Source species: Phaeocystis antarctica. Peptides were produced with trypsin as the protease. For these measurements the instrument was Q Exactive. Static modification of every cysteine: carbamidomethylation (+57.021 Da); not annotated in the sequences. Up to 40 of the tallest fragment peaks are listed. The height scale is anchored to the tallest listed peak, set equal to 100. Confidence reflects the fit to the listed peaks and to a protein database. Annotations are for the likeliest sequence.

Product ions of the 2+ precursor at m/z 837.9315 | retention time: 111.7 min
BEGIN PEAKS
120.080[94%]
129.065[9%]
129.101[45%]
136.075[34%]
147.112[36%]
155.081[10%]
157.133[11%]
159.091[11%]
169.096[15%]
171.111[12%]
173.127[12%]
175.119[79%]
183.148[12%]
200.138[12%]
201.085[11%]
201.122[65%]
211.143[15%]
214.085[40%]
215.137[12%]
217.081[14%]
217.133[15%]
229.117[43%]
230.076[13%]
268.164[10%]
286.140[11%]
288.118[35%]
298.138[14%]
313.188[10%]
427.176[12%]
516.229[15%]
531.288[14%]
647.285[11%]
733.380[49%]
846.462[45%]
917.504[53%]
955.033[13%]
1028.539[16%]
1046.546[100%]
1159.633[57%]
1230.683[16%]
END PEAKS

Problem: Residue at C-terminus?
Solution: Arginine, written R.

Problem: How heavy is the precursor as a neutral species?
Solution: That works out to 1673.848 Da: (m/z − 1.00728) × 2.

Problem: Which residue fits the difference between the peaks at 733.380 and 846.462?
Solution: The step is 113.082; leucine or isoleucine (L/I) has residue mass 113.084 and matches it.

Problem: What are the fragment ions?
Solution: y1 = 175.119, y5 = 531.288, y7 = 733.380, y8 = 846.462, y9 = 917.504, y10 = 1046.546, y11 = 1159.633, b2 = 229.117, b5 = 516.229, y10-H2O = 1028.539, b3-H2O = 298.138, b4-H2O = 427.176, a2 = 201.122, internal-AV = 171.111, internal-EA = 201.085, internal-LT = 215.137, internal-SE = 217.081, internal-VAD = 286.140, internal-SEA = 288.118

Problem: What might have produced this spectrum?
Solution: DLSEAIEALTTAVADR
Certainty: high
Alternative assignments: none

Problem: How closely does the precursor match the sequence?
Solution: Against the calculated m/z of 837.9309, the error is +0.7 ppm.

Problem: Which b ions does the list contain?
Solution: b2 and b5.

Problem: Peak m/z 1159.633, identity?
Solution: The identity of the m/z 1159.633 peak is y11: the last 11 residues (IEALTTAVADR), charge 1+.